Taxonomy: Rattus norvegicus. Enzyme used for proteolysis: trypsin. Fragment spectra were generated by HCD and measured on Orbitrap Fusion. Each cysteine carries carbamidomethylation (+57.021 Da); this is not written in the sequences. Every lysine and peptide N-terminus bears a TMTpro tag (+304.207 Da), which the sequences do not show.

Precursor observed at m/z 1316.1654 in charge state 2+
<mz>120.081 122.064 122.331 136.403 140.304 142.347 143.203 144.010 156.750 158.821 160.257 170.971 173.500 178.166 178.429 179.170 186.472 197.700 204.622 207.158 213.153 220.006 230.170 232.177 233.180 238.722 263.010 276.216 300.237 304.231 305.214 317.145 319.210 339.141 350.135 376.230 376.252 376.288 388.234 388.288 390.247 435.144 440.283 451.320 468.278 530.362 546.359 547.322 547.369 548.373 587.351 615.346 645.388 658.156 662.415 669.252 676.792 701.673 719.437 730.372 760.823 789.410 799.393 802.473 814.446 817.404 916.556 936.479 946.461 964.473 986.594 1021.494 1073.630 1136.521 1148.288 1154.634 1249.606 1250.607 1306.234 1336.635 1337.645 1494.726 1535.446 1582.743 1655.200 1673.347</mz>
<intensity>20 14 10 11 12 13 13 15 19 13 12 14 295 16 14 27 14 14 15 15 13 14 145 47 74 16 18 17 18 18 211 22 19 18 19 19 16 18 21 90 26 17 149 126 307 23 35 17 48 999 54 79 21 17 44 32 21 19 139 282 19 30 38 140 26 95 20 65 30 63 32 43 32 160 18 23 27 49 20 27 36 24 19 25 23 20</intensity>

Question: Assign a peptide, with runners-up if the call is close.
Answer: {"YFDSFGDLSSASAIM(ox)GNPK": "99%"}

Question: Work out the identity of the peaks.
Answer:
* 120.081 = immonium F
* 305.214 = tag ion
* 317.145 = internal SASA
* 350.135 = internal FDS
* 440.283 = a1
* 451.320 = y1
* 468.278 = b1
* 530.362 = y2-H2O
* 548.373 = y2
* 587.351 = a2
* 615.346 = b2
* 645.388 = y3-NH3
* 662.415 = y3
* 719.437 = y4
* 730.372 = b3
* 789.410 = a4
* 799.393 = b4-H2O
* 802.473 = y5-CH4SO
* 817.404 = b4
* 936.479 = a5
* 946.461 = b5-H2O
* 964.473 = b5
* 986.594 = y7-CH4SO
* 1021.494 = b6
* 1073.630 = y8-CH4SO
* 1136.521 = b7
* 1249.606 = b8
* 1336.635 = b9
* 1337.645 = b9 isotope

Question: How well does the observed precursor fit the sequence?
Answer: Theory gives m/z 1316.1665; the error is then -0.8 ppm.

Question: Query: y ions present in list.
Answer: y1, y2, y3 and y4.